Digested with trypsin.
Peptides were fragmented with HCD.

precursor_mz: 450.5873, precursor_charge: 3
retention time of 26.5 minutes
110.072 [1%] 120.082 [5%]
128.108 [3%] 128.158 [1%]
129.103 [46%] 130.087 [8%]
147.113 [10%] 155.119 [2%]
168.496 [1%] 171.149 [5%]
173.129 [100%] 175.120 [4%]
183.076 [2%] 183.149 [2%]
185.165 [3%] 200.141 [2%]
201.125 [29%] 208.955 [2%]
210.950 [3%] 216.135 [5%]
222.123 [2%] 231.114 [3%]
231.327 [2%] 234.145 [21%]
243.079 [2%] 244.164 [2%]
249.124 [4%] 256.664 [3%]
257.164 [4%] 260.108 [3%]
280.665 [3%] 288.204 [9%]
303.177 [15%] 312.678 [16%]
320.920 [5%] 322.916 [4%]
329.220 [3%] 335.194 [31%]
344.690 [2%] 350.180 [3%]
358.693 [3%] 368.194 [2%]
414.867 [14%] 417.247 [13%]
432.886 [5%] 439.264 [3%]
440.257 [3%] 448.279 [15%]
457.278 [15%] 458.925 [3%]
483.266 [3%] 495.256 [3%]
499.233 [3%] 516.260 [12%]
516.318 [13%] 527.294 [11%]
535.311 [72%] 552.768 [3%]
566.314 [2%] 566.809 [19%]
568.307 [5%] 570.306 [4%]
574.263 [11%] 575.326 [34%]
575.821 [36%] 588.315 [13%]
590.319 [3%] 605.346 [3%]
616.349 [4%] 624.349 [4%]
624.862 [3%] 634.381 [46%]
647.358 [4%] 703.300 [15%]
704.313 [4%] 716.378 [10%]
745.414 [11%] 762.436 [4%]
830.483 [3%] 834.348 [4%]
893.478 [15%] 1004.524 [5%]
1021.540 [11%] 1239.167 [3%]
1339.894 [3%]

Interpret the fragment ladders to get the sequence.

Precursor m/z = 450.5873, charge = 3+, neutral mass = 1348.740 Da.

Starting from water plus a proton (19.018), the y series reads from the C-terminus:
y1 147.113: +128.095 = K
y2 234.145: +87.032 = S
y3 335.194: +101.049 = T
y4 448.279: +113.085 = L/I
y5 535.311: +87.032 = S
y6 634.381: +99.070 = V
y7 762.436: +128.055 = Q
y8 893.478: +131.042 = M
y9 1021.540: +128.062 = Q
MH+ exceeds the last y ion by 328.21, corresponding to an unread stretch

We read the b series from the N-terminus, starting from a proton (1.007):
b2 201.125: +200.118 = possibly L/I + S, or T + V
b3 329.220: +128.095 = K
b4 457.278: +128.058 = Q
b5 588.315: +131.037 = M
b6 716.378: +128.063 = Q

Combined: {200.118}KQMQVSLTSK. These steps give only the mass of each gap. Leu and Ile weigh the same, so both are written L.

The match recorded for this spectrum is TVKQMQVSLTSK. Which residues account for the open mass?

- TV: calculated 200.116, observed 200.118
Total: 1348.738 Da calculated, 1348.740 Da from the precursor.

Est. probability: 0.99
Identified fragments: 129.10 y1-18; 130.09 y1-17; 147.11 y1; 173.13 a2; 201.13 b2; 216.14 y2-18; 234.15 y2; 257.16 internal KQ; 260.11 internal QM; 329.22 b3; 335.19 y3; 350.18 b6-17(2+); 358.69 b6(2+); 439.26 b4-18; 440.26 b4-17; 448.28 y4; 457.28 b4; 516.26 internal KQMQ; 535.31 y5; 566.31 y10-18(2+); 566.81 y10-17(2+); 570.31 b5-18; 575.33 y10(2+); 588.32 b5; 624.86 y11(2+); 634.38 y6; 716.38 b6; 745.41 y7-17; 762.44 y7; 893.48 y8; 1021.54 y9